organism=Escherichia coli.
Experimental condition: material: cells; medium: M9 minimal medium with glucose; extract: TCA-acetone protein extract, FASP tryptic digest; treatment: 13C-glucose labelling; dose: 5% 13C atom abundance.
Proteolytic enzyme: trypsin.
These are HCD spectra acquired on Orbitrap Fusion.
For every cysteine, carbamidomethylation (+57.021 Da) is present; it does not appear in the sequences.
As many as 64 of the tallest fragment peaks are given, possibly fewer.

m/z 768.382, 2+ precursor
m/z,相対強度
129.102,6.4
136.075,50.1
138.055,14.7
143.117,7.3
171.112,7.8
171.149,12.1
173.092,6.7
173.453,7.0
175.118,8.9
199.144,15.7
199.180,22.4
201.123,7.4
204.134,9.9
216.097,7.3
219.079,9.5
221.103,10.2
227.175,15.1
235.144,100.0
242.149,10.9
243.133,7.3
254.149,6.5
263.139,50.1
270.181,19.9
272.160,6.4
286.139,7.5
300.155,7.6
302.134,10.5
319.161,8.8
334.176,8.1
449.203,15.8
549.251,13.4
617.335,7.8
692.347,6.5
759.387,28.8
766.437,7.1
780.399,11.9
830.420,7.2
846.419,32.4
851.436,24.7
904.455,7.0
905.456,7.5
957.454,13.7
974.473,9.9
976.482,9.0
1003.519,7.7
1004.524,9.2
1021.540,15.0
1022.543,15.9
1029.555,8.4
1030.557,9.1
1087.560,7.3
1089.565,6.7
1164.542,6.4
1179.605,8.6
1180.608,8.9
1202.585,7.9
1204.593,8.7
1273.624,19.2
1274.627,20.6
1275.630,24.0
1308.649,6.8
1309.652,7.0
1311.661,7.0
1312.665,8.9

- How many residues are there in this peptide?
  The peptide is 14 residues long.

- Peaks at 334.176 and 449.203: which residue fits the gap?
  The step is 115.027; aspartate (D) has residue mass 115.027 and matches it.

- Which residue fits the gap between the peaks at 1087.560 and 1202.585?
  A difference of 115.025 is observed; it matches aspartate (D), residue mass 115.027.

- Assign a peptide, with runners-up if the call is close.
  YVADLQSPLTEDGK (firm, 99%)

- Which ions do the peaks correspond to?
  129.10 y1-H2O+, 136.08 immonium Y, 143.12 int VA-CO, 171.11 int VA, 204.13 y2+, 216.10 int QS, 235.14 a2+, 242.15 int LQ, 263.14 b2+, 286.14 int VAD, 300.16 int ADL, 302.13 y3-NH3+, 319.16 y3+, 334.18 b3+, 449.20 b4+, 549.25 y5+, 759.39 y7+, 846.42 y8+, 957.45 y9-NH3+, 974.47 y9+, 1087.56 y10+, 1202.59 y11+, 1273.62 y12+, 1274.63 y12+ M+1, 1275.63 y12+ M+2

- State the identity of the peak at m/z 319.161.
  The peak at m/z 319.161 is y3+: the last 3 residues (DGK), charge 1+.